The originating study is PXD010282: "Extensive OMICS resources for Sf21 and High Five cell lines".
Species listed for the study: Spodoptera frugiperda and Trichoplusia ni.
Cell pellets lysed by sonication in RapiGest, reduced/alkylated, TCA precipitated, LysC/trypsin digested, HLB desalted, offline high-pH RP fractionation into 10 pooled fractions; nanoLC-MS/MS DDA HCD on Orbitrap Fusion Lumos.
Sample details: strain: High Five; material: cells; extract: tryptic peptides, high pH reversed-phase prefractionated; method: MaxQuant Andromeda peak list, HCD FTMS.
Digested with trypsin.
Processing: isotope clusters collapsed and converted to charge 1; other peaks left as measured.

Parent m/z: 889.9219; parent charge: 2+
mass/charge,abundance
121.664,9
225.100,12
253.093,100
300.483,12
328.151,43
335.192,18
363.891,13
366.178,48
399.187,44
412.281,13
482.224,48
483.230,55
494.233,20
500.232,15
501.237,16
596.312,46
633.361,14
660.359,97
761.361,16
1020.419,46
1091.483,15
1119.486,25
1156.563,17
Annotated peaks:
m/z 335.192: y3
m/z 660.359: y6
m/z 1156.563: y10
m/z 253.093: b2
m/z 366.178: b3
m/z 494.233: b4
m/z 1020.419: b8
m/z 1119.486: b9
m/z 225.100: a2
Top hit: DHIQEHMEVPIDTSK
Match confidence: 0.99
Modified residues: none
Chemical formula: C75H119N21O27S
Precursor error: -0.7 ppm
Intensity explained: 52%
Bond coverage: 7 of 14
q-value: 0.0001
Neutral mass: 1777.829 Da